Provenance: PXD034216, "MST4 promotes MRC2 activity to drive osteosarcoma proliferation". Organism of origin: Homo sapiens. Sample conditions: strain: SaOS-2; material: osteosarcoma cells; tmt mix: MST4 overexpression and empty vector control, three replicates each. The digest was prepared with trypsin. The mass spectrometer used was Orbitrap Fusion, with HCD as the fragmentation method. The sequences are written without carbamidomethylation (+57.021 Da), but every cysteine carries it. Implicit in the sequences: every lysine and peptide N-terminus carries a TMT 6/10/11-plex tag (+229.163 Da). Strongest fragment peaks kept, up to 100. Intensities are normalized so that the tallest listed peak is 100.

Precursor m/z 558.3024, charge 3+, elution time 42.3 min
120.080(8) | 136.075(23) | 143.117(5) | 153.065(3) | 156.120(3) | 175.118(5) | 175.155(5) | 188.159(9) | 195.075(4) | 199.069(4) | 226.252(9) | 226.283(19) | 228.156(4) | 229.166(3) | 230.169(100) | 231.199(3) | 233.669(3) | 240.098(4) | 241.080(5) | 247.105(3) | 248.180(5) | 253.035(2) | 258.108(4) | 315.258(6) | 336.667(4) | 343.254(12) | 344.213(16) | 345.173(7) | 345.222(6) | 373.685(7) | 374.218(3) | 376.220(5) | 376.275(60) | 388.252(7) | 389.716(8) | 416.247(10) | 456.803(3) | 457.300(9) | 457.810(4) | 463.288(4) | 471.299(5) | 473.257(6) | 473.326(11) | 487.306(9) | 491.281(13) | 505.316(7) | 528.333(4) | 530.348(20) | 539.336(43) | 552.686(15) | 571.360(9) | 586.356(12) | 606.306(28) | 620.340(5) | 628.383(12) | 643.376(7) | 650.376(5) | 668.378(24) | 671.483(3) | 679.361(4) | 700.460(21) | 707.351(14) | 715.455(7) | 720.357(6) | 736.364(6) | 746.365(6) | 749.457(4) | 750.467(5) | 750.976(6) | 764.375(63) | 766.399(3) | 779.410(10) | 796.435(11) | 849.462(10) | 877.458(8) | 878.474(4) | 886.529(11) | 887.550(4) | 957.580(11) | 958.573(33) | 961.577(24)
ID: NFDTGLQEYK (high)
Calculated monoisotopic mass: 1671.8874 Da | Precursor mass error: -1.2 ppm | Cleavages seen: 9 of 9 | Species: Homo sapiens | Residues the ladder does not order: none
Assignments: 230.169 is tag ion, 764.375 is b5, 376.275 is y1, 539.336 is y2, 606.306 is b3, 668.378 is y3, 136.075 is Imm-Y, 344.213 is b1, 707.351 is b4, 491.281 is b2, 796.435 is y4, 849.462 is a6, 779.410 is y4-NH3, 120.080 is Imm-F, 877.458 is b6, 389.716 is y4-H2O²⁺, 746.365 is b5-H2O, 650.376 is y3-H2O, 463.288 is a2, 679.361 is a4